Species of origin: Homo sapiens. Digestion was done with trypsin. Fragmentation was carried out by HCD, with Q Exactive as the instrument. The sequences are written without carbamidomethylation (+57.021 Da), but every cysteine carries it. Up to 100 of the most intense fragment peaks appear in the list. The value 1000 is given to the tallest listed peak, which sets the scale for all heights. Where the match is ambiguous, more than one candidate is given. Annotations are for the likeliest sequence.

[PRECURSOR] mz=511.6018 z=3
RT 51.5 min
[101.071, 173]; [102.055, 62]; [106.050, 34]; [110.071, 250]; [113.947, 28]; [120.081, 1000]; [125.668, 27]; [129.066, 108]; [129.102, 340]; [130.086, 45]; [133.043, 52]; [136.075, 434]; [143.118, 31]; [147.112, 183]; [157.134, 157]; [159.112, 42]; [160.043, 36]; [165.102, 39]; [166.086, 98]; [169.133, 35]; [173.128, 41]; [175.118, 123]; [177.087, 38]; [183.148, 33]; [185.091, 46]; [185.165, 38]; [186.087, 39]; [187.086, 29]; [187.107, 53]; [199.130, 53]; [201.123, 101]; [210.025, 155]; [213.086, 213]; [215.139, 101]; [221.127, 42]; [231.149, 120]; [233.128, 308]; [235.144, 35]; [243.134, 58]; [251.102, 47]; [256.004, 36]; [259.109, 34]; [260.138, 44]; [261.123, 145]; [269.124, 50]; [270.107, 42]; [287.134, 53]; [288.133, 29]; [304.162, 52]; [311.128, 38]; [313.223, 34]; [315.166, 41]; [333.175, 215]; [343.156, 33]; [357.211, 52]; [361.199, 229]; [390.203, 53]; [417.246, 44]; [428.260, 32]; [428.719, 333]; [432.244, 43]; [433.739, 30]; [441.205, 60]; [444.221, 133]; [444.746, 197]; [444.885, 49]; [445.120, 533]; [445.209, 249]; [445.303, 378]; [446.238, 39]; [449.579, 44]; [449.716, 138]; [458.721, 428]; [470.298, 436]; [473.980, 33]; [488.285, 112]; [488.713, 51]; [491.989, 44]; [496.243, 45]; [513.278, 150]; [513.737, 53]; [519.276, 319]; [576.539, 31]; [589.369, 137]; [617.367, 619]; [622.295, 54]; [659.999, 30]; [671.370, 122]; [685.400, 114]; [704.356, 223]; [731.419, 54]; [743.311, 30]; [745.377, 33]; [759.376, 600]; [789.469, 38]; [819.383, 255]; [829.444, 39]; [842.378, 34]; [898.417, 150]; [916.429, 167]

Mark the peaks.
  120.081 imm F
  617.367 b5
  470.298 b4
  458.721 y9^2
  129.102 y1-H2O
  519.276 y5
  819.383 y8
  704.356 y7
  333.175 y3
  147.112 y1
  101.071 imm Q
  916.429 y9
  898.417 y9-H2O
  449.716 y9-H2O^2
  589.369 a5
  102.055 imm E
  390.203 internal-ELF
  357.211 b3
  130.086 y1-NH3
  260.138 y5^2
  432.244 y4
  270.107 internal-PN[Deamidated]G
  315.166 y3-H2O
  829.444 b7

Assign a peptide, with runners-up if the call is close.
KVELFPN[Deamidated]GQSVGEK [very strong]

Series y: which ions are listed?
y1, y3, y4, y5, y7, y8 and y9.

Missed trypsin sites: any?
1 missed: after K1.